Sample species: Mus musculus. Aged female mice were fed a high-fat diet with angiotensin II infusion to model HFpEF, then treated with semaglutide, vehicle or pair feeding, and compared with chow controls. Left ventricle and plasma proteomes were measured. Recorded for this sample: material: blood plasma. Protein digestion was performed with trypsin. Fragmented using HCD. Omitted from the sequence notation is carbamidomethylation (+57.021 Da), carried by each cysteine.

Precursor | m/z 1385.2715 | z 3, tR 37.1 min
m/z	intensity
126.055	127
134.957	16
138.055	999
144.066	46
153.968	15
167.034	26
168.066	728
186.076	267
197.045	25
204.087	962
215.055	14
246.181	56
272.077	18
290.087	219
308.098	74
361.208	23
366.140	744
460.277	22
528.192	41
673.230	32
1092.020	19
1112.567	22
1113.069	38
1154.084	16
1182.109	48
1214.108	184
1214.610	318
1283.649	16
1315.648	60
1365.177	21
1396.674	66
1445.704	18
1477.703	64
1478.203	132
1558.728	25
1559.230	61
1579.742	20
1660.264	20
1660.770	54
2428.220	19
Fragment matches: -
ID: unidentified